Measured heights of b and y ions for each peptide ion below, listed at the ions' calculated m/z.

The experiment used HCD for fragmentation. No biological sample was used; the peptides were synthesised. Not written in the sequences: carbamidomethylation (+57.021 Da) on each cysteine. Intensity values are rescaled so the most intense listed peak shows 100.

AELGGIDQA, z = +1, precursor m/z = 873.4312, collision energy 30
201.087, 74 b2
218.114, 29 y2
314.171, 29 b3
333.140, 38 y3
371.193, 17 b4
428.214, 100 b5
446.225, 10 y4
503.246, 5 y5
541.298, 35 b6
560.267, 16 y6
656.325, 30 b7
673.352, 43 y7
784.384, 10 b8

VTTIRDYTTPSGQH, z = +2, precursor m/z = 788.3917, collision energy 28
156.077, 100 y1
341.157, 14 y3
525.242, 64 y5
626.289, 7 y6
686.383, 7 b6
950.494, 7 b8
1051.542, 50 b9
1235.627, 7 b11
1292.648, 14 b12
1420.707, 50 b13

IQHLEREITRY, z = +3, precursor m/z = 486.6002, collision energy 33
182.081, 1 y1
242.150, 5 b2
379.209, 3 b3
419.233, 4 y6++
439.230, 2 y3
483.754, 7 y7++
540.296, 22 y8++
552.314, 2 y4
608.825, 100 y9++
672.855, 41 y10++
681.357, 2 y5

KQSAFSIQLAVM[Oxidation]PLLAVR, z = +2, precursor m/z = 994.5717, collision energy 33
175.119, 61 y1
257.161, 38 b2
274.187, 16 y2
344.193, 31 b3
345.224, 31 y3
415.230, 23 b4
458.309, 15 y4
562.298, 43 b5
649.330, 21 b6
668.445, 100 y6
762.414, 31 b7
815.481, 18 y7
890.473, 18 b8
914.549, 39 y8
985.586, 61 y9
1003.557, 26 b9
1074.594, 15 b10
1098.670, 41 y10
1173.663, 18 b11
1226.729, 51 y11
1339.813, 36 y12
1426.845, 38 y13
1573.913, 23 y14
1731.983, 16 y16

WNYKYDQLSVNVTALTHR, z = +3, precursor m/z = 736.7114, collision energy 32
175.119, 14 y1
299.177, 2 y5++
301.130, 14 b2
312.178, 7 y2
349.701, 5 y6++
399.235, 3 y7++
413.226, 17 y3
435.693, 2 b6++
456.257, 5 y8++
464.193, 5 b3
499.722, 5 b7++
505.791, 3 y9++
526.310, 22 y4
556.264, 4 b8++
597.347, 36 y5
599.780, 6 b9++
649.314, 3 b10++
698.394, 100 y6
706.336, 4 b11++
755.351, 3 b5
755.870, 3 b12++
797.463, 30 y7
808.923, 1 y14++
870.378, 6 b6
872.971, 4 y15++
911.506, 58 y8
954.502, 1 y16++
998.437, 14 b7
1010.574, 13 y9
1097.606, 13 y10
1111.521, 5 b8
1198.553, 6 b9
1210.690, 3 y11
1297.621, 1 b10

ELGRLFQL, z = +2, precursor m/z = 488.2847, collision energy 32
132.102, 64 y1
243.134, 59 b2
260.160, 10 y2
456.257, 12 b4
569.341, 16 b5
716.409, 83 b6
733.436, 100 y6
844.468, 40 b7
846.520, 9 y7

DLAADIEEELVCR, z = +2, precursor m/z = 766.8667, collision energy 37
175.119, 15 y1
229.118, 100 b2
300.155, 47 b3
335.150, 20 y2
371.193, 10 b4
434.218, 14 y3
486.219, 10 b5
547.302, 22 y4
599.304, 1 b6
676.345, 22 y5
805.387, 33 y6
934.430, 58 y7
1047.514, 34 y8
1162.541, 37 y9
1233.578, 28 y10
1304.615, 15 y11

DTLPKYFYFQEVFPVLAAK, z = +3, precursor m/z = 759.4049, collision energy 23
147.113, 4 y1
217.082, 12 b2
218.150, 5 y2
330.166, 12 b3
373.234, 11 y7++
514.758, 4 b8++
551.319, 11 y10++
588.292, 5 b9++
598.392, 63 y6
624.853, 4 y11++
652.322, 28 b10++
716.843, 60 b11++
745.461, 100 y7
766.377, 18 b12++
844.529, 62 y8
865.445, 20 b7
973.572, 62 y9
974.024, 39 y16++
1028.509, 40 b8
1101.630, 14 y10
1175.577, 19 b9

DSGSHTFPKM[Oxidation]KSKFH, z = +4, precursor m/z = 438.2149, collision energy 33
156.077, 100 y1
203.066, 26 b2
259.640, 4 y4++
303.145, 19 y2
323.687, 4 y5++
340.188, 9 y8+++
389.211, 4 y9+++
397.205, 18 y6++
422.894, 3 y10+++
431.240, 6 y3
461.252, 10 y7++
468.580, 30 y11+++
497.591, 14 y12+++
509.779, 59 y8++
516.598, 58 y13+++
518.272, 33 y4
532.261, 2 b14+++
545.608, 29 y14+++
583.313, 12 y9++
585.226, 2 b6
633.837, 18 y10++
646.367, 15 y5
702.366, 4 y11++
793.403, 7 y6
1018.550, 2 y8

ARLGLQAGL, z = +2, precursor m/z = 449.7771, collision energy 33
132.102, 100 y1
189.123, 59 y2
228.146, 7 b2
256.171, 3 b5++
260.160, 6 y3
320.200, 11 b6++
341.230, 2 b3
355.719, 5 b7++
398.251, 10 b4
511.335, 37 b5
639.394, 78 b6
710.431, 31 b7
767.452, 50 b8

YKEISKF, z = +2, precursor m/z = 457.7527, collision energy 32
166.086, 100 y1
292.166, 45 b2
294.181, 60 y2
376.221, 47 y6++
381.213, 86 y3
421.208, 48 b3
494.297, 36 y4
534.292, 14 b4
621.324, 11 b5
623.340, 99 y5
749.419, 18 b6
751.435, 48 y6

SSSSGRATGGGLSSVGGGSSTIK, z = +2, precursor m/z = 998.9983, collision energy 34
147.113, 77 y1
175.071, 8 b2
260.197, 54 y2
361.245, 43 y3
448.277, 37 y4
509.749, 11 b12++
535.309, 17 y5
562.258, 28 b6
592.330, 20 y6
596.781, 7 b14++
633.295, 13 b7
649.352, 31 y7
674.826, 6 b16++
703.337, 5 b17++
706.373, 89 y8
731.848, 10 b18++
734.343, 30 b8
775.364, 12 b19++
791.364, 11 b9
805.441, 23 y9
848.386, 15 b10
868.450, 8 y20++
892.473, 24 y10
905.407, 20 b11
911.966, 14 y21++
955.482, 5 y22++
979.505, 32 y11
1018.491, 54 b12
1092.589, 5 y12
1105.523, 37 b13
1149.611, 6 y13
1192.555, 48 b14
1206.632, 7 y14
1263.654, 100 y15
1291.624, 72 b15
1348.645, 32 b16
1364.702, 8 y16
1405.667, 21 b17
1435.739, 14 y17
1462.688, 18 b18
1549.720, 14 b19
1636.752, 7 b20
1737.800, 16 b21
1822.925, 14 y21